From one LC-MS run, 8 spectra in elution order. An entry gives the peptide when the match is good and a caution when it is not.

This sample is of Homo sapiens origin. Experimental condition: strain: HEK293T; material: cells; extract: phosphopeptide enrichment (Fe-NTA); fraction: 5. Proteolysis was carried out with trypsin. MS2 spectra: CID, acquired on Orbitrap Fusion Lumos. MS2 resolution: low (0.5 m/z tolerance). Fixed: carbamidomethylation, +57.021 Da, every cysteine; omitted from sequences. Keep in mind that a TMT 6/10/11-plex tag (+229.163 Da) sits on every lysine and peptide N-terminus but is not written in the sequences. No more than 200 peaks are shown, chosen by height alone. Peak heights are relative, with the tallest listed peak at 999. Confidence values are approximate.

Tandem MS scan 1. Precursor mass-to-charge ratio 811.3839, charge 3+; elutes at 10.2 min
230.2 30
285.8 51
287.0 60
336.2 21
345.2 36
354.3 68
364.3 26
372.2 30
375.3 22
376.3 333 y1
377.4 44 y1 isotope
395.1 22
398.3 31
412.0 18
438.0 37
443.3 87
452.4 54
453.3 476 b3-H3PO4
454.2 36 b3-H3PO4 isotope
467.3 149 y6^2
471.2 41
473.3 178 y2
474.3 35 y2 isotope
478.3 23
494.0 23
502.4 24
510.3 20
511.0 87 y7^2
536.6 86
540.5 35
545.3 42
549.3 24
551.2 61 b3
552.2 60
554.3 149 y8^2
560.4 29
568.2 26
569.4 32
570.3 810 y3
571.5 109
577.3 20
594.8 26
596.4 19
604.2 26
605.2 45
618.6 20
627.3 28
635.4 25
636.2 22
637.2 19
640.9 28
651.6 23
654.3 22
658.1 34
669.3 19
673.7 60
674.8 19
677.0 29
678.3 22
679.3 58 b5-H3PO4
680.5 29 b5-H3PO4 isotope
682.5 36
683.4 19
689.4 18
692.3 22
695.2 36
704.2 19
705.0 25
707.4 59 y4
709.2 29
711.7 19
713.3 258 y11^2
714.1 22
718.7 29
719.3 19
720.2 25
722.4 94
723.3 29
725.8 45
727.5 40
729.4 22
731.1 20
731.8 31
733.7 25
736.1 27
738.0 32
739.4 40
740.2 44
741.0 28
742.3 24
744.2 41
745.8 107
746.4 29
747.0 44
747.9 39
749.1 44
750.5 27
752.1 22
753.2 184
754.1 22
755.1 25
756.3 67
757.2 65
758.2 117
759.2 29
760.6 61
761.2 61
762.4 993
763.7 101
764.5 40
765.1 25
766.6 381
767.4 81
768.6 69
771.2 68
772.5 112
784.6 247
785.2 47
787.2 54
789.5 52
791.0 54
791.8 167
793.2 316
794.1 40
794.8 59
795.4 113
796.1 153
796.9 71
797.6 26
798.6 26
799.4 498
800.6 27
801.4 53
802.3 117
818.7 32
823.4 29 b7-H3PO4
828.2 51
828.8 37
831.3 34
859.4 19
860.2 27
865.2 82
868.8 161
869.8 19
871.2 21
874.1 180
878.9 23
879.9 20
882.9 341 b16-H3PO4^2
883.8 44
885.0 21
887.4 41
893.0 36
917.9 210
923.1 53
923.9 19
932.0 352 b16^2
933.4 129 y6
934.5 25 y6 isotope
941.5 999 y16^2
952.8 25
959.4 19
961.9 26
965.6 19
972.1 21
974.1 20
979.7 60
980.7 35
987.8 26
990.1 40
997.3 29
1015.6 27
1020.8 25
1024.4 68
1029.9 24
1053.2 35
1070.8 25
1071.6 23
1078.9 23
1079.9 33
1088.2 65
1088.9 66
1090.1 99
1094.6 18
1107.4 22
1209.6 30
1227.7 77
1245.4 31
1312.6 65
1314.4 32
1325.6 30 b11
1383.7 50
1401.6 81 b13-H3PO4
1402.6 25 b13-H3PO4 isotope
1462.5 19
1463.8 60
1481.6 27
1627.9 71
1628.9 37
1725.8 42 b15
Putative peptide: GPS(ph)PEGSSSTESSPEHPPK (prob. 0.85)
Mods: phosphorylation on S3; Precursor mass error: -0.5 ppm; Intensity explained: 33%; Backbone bonds with an ion: 9 of 18; Organism: Homo sapiens; Observed mass: 2431.130 Da

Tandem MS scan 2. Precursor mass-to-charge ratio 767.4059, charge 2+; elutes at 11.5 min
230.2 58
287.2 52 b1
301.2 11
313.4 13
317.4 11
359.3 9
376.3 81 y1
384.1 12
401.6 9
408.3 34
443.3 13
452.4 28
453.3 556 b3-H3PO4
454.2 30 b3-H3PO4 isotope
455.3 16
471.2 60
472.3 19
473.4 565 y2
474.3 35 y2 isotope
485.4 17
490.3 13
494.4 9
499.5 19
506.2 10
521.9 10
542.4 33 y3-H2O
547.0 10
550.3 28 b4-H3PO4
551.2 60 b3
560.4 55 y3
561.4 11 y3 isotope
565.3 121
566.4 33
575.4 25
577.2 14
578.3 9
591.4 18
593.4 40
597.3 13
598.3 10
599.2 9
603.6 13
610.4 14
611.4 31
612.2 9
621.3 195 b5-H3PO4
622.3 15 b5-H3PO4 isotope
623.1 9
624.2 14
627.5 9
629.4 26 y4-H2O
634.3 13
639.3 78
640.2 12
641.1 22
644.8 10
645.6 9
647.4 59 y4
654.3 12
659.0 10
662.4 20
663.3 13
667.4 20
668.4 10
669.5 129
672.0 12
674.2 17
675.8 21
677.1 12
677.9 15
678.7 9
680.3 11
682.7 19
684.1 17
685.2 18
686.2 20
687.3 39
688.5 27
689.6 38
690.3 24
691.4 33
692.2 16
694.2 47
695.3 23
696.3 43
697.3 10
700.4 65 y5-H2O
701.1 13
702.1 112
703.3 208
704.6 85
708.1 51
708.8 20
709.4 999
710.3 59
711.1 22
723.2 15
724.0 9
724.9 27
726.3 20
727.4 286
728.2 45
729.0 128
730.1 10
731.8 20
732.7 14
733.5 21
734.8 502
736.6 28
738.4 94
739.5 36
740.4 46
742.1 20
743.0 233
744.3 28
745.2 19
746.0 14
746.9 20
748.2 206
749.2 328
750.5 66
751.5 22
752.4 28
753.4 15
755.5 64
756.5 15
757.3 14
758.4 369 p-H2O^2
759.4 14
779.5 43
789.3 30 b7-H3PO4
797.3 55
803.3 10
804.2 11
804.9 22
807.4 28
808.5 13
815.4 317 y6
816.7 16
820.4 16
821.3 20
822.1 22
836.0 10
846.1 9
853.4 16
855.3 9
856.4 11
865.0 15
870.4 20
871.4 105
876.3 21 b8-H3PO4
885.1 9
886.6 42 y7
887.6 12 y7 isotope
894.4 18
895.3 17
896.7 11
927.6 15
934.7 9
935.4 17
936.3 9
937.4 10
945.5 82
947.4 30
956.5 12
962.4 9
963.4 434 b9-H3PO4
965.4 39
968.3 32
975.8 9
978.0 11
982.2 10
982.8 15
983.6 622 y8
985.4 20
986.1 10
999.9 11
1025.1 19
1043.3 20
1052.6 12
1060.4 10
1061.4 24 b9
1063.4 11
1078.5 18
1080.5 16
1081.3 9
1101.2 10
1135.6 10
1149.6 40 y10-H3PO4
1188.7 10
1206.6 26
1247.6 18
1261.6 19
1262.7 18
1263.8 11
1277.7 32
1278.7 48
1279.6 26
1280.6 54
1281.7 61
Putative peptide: GPS(ph)PAPASSPK (prob. 0.99)
Mods: phosphorylation on S3; Precursor mass error: -2.2 ppm; Intensity explained: 35%; Backbone bonds with an ion: 8 of 10; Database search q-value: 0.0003; Organism: Homo sapiens; Observed mass: 1532.797 Da

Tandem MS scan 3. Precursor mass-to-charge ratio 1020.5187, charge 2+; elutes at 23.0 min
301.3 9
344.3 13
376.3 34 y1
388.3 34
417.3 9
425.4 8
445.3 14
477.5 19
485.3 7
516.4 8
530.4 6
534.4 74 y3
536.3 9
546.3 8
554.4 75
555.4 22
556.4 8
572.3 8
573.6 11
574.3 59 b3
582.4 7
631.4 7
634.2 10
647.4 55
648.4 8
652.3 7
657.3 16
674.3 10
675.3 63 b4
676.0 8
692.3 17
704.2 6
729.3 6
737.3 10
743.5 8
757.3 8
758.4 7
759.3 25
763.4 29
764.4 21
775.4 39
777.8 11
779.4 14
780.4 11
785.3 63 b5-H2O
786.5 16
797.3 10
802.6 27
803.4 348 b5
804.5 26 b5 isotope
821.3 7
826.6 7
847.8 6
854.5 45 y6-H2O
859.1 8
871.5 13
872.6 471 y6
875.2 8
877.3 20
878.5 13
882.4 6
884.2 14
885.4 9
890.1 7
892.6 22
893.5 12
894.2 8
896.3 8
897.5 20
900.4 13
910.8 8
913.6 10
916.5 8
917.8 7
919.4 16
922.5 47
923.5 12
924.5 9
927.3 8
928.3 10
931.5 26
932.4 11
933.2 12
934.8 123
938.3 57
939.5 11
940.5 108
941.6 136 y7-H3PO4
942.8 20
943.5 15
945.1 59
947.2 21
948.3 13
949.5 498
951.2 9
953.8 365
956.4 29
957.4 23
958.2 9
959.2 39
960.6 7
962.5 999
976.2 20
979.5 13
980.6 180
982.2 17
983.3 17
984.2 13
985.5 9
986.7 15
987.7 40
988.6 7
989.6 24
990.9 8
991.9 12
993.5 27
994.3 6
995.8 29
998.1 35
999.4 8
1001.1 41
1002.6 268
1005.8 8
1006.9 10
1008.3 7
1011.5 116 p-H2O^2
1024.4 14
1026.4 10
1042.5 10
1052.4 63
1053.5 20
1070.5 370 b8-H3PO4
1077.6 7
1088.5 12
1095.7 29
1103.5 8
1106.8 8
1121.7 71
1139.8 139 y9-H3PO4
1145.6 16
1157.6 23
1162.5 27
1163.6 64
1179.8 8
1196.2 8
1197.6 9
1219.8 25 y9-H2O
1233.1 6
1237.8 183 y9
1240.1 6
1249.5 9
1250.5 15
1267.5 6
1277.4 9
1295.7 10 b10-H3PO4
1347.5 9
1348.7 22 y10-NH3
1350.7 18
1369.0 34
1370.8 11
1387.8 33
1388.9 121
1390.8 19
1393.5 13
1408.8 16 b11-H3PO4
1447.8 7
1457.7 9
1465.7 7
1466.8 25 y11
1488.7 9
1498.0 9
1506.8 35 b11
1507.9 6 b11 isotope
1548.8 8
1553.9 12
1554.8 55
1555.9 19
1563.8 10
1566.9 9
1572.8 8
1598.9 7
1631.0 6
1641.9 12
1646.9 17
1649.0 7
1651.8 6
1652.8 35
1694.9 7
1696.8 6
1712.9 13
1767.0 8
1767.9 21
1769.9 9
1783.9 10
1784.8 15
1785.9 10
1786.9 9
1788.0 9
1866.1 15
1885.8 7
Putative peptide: NTETQPTS(ph)PQLGTK (prob. 0.95)
Mods: phosphorylation on S8; Precursor mass error: -5.6 ppm; Intensity explained: 30%; Backbone bonds with an ion: 6 of 13; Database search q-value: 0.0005; Organism: Homo sapiens; Observed mass: 2039.023 Da

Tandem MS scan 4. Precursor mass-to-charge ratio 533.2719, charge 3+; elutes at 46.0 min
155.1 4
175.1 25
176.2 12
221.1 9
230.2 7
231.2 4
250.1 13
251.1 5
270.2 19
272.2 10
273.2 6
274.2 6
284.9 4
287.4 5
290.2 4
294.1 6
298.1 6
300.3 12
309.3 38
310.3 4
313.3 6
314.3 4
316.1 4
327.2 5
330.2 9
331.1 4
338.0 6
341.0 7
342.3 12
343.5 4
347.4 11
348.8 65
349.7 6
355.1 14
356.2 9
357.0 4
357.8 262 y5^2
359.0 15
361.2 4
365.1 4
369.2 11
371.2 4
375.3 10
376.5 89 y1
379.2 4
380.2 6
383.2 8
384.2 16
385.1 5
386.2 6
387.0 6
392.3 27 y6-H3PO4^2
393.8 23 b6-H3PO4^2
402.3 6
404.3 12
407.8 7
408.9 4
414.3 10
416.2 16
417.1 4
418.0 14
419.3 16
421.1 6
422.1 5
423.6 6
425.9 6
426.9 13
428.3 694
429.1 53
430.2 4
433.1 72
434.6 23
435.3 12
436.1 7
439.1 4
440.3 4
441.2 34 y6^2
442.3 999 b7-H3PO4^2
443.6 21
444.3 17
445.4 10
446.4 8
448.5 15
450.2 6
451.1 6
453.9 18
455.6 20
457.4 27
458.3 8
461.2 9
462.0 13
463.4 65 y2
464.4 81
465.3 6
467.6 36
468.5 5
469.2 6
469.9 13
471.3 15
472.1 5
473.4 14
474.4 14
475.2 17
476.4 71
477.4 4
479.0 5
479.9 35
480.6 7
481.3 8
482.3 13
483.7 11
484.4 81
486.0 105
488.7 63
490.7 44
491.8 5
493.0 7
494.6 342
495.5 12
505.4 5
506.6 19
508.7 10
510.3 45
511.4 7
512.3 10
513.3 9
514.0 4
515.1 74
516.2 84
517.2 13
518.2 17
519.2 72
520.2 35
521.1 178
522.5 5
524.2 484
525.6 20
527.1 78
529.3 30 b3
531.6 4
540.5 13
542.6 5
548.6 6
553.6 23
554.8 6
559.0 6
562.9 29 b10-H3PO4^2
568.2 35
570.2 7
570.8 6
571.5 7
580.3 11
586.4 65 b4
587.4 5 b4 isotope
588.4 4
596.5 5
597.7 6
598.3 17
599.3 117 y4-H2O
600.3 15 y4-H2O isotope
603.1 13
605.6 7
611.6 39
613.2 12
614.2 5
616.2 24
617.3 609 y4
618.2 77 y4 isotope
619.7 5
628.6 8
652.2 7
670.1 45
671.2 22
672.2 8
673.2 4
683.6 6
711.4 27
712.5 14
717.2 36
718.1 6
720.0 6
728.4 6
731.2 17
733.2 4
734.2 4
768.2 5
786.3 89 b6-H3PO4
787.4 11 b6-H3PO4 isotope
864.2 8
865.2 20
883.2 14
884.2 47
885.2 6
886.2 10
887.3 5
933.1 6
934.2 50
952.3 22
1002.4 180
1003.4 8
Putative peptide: GELGMS(ph)PPGSK (prob. 0.99)
Mods: phosphorylation on S6; Precursor mass error: -3.1 ppm; Intensity explained: 35%; Backbone bonds with an ion: 7 of 10; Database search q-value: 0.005; Organism: Homo sapiens; Observed mass: 1596.794 Da

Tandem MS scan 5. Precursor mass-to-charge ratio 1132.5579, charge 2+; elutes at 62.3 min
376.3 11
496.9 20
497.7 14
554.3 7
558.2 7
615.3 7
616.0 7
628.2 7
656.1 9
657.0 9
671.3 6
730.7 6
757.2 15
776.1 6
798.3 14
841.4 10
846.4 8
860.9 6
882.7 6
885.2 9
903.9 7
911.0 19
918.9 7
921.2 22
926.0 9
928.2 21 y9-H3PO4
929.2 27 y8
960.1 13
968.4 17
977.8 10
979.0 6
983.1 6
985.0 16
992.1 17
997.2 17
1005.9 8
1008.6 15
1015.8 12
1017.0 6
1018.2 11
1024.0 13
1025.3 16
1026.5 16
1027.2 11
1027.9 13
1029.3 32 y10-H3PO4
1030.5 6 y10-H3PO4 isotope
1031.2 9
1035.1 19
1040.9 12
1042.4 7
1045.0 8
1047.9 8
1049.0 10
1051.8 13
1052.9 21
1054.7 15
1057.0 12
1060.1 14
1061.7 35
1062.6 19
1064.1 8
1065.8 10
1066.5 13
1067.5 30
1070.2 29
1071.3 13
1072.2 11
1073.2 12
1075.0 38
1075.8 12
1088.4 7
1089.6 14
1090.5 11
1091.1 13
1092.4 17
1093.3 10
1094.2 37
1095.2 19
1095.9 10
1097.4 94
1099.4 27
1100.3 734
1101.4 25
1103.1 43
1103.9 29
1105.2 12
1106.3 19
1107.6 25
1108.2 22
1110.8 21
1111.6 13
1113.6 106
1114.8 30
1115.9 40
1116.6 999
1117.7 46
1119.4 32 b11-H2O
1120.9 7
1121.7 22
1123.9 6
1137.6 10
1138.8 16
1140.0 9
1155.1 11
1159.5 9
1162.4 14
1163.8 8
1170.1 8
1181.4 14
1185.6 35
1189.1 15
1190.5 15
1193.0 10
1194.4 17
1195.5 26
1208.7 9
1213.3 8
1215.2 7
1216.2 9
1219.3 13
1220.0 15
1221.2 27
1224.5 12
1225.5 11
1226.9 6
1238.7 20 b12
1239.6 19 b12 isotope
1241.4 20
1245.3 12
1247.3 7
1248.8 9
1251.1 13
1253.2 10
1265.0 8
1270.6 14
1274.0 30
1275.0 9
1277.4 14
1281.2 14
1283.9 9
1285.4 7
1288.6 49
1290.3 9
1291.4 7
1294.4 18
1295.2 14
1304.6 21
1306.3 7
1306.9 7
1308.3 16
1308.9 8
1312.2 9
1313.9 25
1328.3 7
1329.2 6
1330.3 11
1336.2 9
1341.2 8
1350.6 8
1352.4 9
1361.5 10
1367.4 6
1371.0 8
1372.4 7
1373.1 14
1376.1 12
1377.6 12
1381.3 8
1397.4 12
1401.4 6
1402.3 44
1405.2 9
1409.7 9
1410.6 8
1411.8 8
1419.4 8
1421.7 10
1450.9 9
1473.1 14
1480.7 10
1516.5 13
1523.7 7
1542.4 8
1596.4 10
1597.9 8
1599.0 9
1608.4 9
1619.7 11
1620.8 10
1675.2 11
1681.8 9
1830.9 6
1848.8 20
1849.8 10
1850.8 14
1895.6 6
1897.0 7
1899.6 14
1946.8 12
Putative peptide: SPSGGAAGPLLTPSQS(ph)LDGSR (prob. 0.35); SPSGGAAGPLLTPS(ph)QSLDGSR (prob. 0.25); SPSGGAAGPLLTPSQSLDGS(ph)R (prob. 0.15)
Observed mass: 2263.101 Da

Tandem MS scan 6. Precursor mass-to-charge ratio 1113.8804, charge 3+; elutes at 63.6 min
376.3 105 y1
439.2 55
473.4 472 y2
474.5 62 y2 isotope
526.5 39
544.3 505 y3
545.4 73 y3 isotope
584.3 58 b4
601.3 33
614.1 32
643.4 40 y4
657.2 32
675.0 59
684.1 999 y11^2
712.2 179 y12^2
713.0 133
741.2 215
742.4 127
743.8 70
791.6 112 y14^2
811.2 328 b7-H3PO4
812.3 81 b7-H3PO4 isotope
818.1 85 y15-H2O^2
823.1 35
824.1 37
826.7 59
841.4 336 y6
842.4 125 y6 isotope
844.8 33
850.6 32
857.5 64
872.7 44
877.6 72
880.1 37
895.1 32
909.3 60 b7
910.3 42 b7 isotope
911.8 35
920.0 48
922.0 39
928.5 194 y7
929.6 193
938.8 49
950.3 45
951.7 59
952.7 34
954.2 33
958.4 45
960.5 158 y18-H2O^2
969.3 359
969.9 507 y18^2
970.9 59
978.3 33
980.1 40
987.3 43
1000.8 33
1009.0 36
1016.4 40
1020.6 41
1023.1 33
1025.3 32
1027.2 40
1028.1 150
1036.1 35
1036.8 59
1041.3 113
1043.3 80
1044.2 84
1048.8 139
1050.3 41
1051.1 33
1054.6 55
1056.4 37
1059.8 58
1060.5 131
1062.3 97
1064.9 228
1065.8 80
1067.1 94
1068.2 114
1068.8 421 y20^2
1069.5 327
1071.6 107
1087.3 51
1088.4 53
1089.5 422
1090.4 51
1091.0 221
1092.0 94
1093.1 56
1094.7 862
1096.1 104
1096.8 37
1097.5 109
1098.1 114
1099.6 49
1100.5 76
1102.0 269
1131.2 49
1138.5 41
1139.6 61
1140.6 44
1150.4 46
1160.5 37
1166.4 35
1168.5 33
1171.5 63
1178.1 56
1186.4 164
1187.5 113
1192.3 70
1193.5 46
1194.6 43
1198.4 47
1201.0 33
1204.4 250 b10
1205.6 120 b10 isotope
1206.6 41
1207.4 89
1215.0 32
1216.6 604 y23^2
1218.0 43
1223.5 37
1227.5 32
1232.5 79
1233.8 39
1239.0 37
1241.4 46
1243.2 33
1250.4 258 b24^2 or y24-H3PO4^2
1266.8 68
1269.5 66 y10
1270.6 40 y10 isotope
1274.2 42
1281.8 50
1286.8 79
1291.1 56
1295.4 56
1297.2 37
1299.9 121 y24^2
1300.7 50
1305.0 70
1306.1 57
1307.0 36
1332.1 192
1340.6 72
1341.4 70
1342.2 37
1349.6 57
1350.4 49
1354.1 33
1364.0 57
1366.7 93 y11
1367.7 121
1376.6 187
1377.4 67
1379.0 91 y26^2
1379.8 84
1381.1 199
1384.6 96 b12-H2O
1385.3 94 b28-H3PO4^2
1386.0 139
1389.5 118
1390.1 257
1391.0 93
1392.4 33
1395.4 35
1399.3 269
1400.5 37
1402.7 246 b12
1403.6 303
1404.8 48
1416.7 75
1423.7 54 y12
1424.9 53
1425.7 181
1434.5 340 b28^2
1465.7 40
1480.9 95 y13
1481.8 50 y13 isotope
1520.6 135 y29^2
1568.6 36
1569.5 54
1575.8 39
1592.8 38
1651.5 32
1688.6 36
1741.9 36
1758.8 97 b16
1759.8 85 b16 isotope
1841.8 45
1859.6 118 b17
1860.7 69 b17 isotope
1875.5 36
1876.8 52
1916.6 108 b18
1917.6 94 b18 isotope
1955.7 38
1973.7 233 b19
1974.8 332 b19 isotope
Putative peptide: AGPEGTS(ph)PPTPTPSTATGGPPEDSPTVAPK (prob. 0.70); AGPEGTSPPT(ph)PTPSTATGGPPEDSPTVAPK (prob. 0.25)
Organism: Homo sapiens; Observed mass: 3338.619 Da

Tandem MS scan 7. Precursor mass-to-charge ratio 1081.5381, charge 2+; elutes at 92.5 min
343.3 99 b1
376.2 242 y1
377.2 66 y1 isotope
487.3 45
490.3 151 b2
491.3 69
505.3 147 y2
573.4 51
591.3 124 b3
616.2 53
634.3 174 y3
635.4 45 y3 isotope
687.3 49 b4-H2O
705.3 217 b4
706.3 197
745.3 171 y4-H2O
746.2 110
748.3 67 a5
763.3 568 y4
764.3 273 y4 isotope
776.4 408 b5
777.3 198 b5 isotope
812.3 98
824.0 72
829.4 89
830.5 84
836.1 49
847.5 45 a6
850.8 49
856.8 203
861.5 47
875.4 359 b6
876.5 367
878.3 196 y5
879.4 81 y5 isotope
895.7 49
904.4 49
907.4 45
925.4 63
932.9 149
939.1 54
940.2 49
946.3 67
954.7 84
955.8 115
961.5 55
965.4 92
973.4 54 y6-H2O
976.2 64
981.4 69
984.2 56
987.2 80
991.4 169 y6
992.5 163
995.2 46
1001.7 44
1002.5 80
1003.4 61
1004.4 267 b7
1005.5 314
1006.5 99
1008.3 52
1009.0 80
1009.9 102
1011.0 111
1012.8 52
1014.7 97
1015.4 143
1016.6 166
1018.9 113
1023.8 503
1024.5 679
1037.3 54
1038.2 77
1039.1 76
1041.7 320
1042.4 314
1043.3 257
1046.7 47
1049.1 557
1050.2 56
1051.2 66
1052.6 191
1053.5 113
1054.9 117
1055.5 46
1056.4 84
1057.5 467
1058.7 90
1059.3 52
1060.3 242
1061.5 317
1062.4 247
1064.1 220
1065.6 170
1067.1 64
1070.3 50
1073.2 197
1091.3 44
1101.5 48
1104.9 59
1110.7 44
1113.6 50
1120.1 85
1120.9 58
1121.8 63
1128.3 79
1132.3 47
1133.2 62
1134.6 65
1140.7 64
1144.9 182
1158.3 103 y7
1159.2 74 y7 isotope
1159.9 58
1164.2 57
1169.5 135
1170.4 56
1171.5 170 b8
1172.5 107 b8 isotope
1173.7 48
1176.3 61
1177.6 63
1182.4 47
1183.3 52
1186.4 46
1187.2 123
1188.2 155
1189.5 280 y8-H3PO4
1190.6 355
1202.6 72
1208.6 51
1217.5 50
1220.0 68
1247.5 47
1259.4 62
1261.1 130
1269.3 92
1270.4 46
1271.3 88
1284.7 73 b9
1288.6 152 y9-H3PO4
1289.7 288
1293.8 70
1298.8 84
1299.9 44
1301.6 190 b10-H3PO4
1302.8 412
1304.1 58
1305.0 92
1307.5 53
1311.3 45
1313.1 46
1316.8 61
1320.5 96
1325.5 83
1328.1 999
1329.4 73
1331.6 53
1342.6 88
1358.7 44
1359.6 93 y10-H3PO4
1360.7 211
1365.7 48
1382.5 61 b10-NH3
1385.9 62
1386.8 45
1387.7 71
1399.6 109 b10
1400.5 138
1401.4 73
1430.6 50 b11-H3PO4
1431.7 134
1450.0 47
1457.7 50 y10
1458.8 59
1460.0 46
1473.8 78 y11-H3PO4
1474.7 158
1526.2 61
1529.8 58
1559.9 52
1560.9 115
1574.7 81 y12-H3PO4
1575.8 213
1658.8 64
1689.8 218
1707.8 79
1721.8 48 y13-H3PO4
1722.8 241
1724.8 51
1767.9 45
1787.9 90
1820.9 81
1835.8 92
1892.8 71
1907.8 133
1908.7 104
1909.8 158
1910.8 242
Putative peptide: LFTNAVES(ph)LDEEEK (prob. 0.99)
Mods: phosphorylation on S8; Precursor mass error: +0.9 ppm; Intensity explained: 24%; Backbone bonds with an ion: 13 of 13; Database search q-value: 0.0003; Organism: Homo sapiens; Observed mass: 2161.062 Da

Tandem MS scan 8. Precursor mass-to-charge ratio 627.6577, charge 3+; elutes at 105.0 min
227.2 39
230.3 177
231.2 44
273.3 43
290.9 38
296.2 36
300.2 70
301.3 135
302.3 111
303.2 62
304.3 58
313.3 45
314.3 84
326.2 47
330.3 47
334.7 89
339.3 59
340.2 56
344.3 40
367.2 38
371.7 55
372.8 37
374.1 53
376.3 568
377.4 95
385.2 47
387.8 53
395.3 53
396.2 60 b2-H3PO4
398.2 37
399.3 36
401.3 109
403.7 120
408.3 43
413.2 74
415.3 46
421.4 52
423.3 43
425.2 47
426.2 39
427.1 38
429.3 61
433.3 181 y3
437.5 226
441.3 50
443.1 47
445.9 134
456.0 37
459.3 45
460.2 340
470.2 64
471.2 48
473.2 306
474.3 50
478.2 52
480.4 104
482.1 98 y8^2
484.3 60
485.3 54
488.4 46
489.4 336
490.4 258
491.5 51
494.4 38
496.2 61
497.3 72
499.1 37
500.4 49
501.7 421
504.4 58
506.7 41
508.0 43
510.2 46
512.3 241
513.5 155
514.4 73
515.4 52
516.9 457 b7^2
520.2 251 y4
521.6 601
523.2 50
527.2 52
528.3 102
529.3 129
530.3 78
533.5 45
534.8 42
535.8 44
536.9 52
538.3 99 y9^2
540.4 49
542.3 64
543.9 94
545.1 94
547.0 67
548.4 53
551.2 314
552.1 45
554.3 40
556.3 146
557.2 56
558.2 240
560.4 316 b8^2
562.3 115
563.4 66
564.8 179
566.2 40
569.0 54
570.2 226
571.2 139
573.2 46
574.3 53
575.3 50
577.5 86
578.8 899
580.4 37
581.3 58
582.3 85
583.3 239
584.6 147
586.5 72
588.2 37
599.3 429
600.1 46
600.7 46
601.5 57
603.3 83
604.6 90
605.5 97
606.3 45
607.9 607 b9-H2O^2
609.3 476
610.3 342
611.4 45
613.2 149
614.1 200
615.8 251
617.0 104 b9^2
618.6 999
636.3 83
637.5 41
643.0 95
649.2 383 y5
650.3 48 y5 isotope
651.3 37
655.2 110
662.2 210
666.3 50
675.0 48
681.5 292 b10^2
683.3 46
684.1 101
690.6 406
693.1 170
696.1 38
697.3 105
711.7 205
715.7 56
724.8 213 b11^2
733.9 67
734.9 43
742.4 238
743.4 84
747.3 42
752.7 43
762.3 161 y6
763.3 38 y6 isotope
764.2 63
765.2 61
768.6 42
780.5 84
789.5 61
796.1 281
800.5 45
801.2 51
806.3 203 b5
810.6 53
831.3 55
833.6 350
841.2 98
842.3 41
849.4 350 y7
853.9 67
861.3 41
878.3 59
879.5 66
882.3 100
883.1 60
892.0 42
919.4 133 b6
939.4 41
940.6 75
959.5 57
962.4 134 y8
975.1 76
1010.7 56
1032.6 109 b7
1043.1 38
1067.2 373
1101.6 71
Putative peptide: S(ph)PAQILISLESEER (prob. 0.90)
Mods: phosphorylation on S1; Precursor mass error: +0.9 ppm; Intensity explained: 17%; Backbone bonds with an ion: 7 of 13; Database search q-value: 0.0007; Organism: Homo sapiens; Observed mass: 1879.951 Da